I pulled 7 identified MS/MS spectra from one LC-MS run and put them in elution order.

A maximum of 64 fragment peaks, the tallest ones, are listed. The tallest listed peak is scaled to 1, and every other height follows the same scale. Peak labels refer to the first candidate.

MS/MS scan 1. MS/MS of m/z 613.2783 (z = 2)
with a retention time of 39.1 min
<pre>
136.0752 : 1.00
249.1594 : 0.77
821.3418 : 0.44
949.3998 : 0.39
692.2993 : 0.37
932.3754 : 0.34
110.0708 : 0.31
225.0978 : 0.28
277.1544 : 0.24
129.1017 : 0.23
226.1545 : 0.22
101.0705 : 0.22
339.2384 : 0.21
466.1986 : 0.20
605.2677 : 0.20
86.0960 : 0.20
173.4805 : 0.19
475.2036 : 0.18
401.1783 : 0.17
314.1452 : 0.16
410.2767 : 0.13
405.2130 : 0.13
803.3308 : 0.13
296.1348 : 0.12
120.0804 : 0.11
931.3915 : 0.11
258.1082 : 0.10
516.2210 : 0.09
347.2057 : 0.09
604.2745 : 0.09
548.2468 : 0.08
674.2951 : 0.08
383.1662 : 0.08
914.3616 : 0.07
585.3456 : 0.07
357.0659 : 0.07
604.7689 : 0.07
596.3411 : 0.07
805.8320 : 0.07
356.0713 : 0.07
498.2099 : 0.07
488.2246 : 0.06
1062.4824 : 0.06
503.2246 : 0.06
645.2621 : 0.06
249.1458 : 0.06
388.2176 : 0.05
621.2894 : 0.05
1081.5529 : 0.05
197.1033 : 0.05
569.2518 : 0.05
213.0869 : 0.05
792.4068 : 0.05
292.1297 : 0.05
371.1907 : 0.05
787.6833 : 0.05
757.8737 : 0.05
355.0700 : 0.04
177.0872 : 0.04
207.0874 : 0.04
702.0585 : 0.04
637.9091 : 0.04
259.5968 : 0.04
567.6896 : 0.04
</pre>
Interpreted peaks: 136.0752 Y immonium, 249.1594 a2, 821.3418 y8, 949.3998 y9, 692.2993 y7, 932.3754 y9-NH3, 110.0708 H immonium, 225.0978 int SH, 277.1544 b2, 101.0705 Q immonium, 466.1986 y9-H2O++, 605.2677 y6, 86.0960 L/I immonium, 475.2036 y9++, 401.1783 y4, 314.1452 y3, 405.2130 b3, 803.3308 y8-H2O, 296.1348 y3-H2O, 120.0804 F immonium, 931.3915 y9-H2O, 258.1082 int QE, 604.2745 precursor-H2O++, 548.2468 y5, 674.2951 y7-H2O, 383.1662 y4-H2O, 604.7689 precursor-NH3++, 1062.4824 y10, 621.2894 b5, 197.1033 int SH-CO, 292.1297 int SGF, 371.1907 int LQE, 177.0872 y2, 207.0874 int SH-H2O
Peptide call: YLQESGFSHSA
Assignment confidence: 99%
Calculated mass: 1224.5411 Da

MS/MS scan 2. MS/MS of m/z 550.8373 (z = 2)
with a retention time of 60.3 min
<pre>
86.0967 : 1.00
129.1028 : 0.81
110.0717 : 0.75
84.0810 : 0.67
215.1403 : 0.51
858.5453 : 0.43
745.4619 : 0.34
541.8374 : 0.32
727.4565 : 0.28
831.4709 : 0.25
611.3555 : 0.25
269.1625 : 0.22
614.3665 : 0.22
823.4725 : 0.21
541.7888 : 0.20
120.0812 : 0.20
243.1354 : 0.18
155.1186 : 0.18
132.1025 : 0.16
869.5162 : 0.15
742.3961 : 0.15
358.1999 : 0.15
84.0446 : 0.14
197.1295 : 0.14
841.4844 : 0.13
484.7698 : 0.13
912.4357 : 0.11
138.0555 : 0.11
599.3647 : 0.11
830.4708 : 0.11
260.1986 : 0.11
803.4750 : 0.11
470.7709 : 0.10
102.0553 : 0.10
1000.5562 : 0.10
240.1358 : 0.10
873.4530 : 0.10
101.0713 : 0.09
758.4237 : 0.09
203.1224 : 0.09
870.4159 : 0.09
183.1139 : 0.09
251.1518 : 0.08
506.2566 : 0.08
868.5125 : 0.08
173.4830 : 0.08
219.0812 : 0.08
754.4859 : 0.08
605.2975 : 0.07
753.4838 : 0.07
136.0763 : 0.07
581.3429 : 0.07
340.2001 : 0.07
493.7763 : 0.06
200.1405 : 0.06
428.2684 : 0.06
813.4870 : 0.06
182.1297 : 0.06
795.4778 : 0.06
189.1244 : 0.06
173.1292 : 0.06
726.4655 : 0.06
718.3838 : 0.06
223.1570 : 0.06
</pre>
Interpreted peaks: 86.0967 L/I immonium, 84.0810 K-NH3 immonium, 215.1403 a2, 858.5453 y7, 745.4619 y6, 541.8374 precursor-H2O++, 727.4565 y6-H2O, 823.4725 b7-H2O, 243.1354 b2, 132.1025 y1, 84.0446 E-H2O immonium, 841.4844 b7, 260.1986 y2, 102.0553 a1, 581.3429 b5-H2O, 813.4870 a7
Peptide call: ELISRLEKL
Assignment confidence: 98%
Calculated mass: 1099.6601 Da

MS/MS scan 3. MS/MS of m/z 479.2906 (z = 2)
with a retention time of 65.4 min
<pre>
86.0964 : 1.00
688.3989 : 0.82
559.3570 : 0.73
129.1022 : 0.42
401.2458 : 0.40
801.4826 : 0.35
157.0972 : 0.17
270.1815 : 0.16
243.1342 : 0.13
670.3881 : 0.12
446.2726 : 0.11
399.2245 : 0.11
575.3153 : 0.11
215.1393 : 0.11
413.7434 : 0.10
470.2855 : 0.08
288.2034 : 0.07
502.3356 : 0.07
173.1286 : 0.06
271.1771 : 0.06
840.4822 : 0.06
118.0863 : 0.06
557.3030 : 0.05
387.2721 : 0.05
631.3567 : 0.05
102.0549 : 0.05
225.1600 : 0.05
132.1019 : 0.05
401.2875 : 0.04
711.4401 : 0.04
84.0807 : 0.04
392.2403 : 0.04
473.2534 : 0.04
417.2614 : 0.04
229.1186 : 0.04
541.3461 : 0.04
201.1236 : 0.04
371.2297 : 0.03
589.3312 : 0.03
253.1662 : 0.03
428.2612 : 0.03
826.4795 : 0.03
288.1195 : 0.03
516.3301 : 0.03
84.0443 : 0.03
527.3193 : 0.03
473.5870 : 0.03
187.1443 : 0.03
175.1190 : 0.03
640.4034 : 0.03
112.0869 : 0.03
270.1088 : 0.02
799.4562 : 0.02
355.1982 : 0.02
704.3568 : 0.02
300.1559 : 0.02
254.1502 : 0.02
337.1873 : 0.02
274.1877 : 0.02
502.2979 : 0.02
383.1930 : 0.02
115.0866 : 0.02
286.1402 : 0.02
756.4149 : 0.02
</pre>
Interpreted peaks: 86.0964 L/I immonium, 559.3570 y5, 399.2245 b4, 215.1393 b2, 413.7434 b8++, 470.2855 precursor-H2O++, 288.2034 y2, 502.3356 y4, 173.1286 int LS-CO, 271.1771 y2-NH3, 132.1019 y1, 401.2875 y3, 541.3461 y5-H2O, 201.1236 int LS, 371.2297 a4, 428.2612 int GTIR, 826.4795 b8, 187.1443 a2, 112.0869 R-NH3 immonium, 355.1982 int LSPG
Peptide call: TLSPGTIRI
Assignment confidence: 99%
Calculated mass: 956.5655 Da
Probable second peptide in the scan: RLFVDTDSDVRL/3 at m/z 479.26, with 387.2721 y3, 417.2614 b3, 502.2979 y4, 516.3301 b4, 589.3312 y5, 631.3567 b5, 704.3568 y6

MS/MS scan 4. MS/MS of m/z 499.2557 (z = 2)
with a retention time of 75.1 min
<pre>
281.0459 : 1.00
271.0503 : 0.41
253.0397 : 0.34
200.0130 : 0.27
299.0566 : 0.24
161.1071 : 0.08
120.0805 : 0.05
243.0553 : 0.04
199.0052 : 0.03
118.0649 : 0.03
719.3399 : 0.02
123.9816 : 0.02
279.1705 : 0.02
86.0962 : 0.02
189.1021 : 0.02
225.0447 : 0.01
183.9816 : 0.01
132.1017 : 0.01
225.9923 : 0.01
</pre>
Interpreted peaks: 120.0805 F immonium, 719.3399 b7, 279.1705 y2, 86.0962 L/I immonium, 132.1017 y1
Peptide call: VM(+15.99)VGSTQFL
Assignment confidence: 90%
Calculated mass: 996.4950 Da

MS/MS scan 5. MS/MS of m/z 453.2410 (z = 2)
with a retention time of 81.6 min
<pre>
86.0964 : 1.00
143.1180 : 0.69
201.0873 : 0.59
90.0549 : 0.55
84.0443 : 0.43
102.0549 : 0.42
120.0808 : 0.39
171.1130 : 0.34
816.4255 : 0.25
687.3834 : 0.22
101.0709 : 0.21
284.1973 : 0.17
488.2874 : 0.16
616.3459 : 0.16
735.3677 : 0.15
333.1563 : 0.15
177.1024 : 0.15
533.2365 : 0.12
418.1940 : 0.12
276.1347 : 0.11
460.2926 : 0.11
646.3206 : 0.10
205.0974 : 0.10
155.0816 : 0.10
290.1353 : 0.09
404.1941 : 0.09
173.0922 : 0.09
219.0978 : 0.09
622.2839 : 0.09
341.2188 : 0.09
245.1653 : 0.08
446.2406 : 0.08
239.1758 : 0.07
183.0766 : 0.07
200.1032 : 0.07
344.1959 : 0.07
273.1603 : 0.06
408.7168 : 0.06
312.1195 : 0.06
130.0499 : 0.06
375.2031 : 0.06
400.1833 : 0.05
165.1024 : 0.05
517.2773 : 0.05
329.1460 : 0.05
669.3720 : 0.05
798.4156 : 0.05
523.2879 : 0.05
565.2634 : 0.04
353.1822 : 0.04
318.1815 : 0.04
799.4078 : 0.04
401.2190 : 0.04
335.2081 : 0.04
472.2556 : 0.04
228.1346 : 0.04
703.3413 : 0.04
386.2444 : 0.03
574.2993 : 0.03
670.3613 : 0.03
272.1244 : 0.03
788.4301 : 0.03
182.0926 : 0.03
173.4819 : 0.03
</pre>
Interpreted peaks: 86.0964 L/I immonium, 143.1180 a2, 201.0873 y2-H2O, 90.0549 y1, 84.0443 E-H2O immonium, 102.0549 E immonium, 120.0808 F immonium, 171.1130 b2, 816.4255 b8, 687.3834 b7, 101.0709 Q immonium, 284.1973 b3, 488.2874 b5, 616.3459 b6, 735.3677 y7, 333.1563 int GFQ, 177.1024 int GF-CO, 418.1940 y4, 276.1347 int FQ, 460.2926 a5, 205.0974 int GF, 290.1353 y3, 404.1941 int GFQA, 219.0978 y2, 622.2839 y6, 341.2188 b4, 446.2406 int LGFQ, 200.1032 int QA, 400.1833 y4-H2O, 329.1460 int QAE, 669.3720 b7-H2O, 798.4156 b8-H2O, 565.2634 y5, 318.1815 int LGF, 670.3613 b7-NH3, 272.1244 y3-H2O, 788.4301 a8
Peptide call: GLLGFQAEA
Assignment confidence: 99%
Calculated mass: 904.4654 Da

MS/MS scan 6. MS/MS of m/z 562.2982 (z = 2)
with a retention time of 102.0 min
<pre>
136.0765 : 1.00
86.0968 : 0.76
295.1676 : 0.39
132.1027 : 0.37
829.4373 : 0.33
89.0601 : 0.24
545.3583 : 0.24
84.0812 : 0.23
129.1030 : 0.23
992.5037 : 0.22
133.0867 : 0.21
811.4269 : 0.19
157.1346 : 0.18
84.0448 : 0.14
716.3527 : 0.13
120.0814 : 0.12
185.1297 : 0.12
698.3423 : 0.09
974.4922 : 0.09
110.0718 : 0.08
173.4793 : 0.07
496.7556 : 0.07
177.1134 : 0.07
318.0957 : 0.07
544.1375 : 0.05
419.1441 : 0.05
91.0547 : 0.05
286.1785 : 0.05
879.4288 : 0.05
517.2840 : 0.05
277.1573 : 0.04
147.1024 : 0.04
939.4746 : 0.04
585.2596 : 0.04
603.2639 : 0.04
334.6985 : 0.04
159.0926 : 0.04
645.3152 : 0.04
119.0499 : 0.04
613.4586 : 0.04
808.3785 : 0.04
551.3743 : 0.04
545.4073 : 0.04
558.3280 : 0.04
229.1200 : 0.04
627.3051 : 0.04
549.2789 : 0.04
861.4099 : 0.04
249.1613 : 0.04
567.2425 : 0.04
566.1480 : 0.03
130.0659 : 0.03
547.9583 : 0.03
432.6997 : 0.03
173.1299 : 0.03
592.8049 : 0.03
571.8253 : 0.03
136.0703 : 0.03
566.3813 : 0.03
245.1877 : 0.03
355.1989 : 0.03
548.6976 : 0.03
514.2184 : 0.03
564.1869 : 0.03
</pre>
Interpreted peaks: 136.0765 Y immonium, 86.0968 L/I immonium, 295.1676 y2, 132.1027 y1, 829.4373 b8, 992.5037 b9, 811.4269 b8-H2O, 157.1346 a2, 716.3527 b7, 185.1297 b2, 698.3423 b7-H2O, 974.4922 b9-H2O, 318.0957 int SDD, 419.1441 int TSDD, 286.1785 b3, 277.1573 y2-H2O, 939.4746 y8, 585.2596 b6-H2O, 603.2639 b6, 229.1200 int DL, 355.1989 b4-H2O
Peptide call: ALTSDDLLYL
Assignment confidence: 99%
Calculated mass: 1122.5809 Da

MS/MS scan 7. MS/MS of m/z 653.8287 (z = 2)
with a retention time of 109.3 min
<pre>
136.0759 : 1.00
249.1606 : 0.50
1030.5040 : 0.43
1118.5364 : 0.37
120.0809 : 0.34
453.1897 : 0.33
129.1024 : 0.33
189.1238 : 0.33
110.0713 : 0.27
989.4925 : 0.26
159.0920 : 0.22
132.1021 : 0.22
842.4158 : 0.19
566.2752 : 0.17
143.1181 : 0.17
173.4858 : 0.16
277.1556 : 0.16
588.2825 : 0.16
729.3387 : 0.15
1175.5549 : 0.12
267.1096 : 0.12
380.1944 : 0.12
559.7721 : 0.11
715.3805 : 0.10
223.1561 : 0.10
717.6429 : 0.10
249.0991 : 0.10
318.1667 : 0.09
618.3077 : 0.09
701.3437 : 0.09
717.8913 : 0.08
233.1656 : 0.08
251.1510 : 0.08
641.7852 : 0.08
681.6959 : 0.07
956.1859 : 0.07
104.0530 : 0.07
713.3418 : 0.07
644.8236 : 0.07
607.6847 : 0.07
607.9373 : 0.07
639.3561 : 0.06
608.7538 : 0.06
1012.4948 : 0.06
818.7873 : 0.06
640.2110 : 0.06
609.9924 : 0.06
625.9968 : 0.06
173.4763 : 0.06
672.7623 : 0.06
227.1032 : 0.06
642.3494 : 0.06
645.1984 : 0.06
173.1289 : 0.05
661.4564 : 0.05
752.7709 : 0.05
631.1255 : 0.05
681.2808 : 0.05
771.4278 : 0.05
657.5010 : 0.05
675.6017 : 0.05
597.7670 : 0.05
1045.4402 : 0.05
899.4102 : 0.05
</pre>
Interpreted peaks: 136.0759 Y immonium, 249.1606 a2, 1030.5040 y8, 1118.5364 b8, 120.0809 F immonium, 453.1897 int WEH, 189.1238 y2, 110.0713 H immonium, 989.4925 b7, 159.0920 W immonium, 132.1021 y1, 842.4158 b6, 566.2752 int LWEH, 277.1556 b2, 588.2825 b9++, 729.3387 b5, 1175.5549 b9, 267.1096 int EH, 380.1944 int EHI, 559.7721 b8++, 715.3805 y6, 223.1561 int HI-CO, 249.0991 int EH-H2O, 318.1667 y3, 701.3437 a5, 251.1510 int HI, 644.8236 precursor-H2O++, 1012.4948 y8-H2O
Peptide call: YLWEHIFEGL
Assignment confidence: 99%
Calculated mass: 1305.6394 Da

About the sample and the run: This sample is of Homo sapiens origin. Sample details: run type: fraction series; strain: SK-N-MC expressing HLA-A*02:01; material: cells; health: Ewing sarcoma; treatment: interferon gamma; dose: 100 IU/mL; time: 24 h; extract: HLA class I peptides (bb7.2 immunoprecipitation); fraction: 3. No protease digestion was performed before the peptides were measured. For these measurements the instrument was Orbitrap Fusion and fragmentation was done by HCD.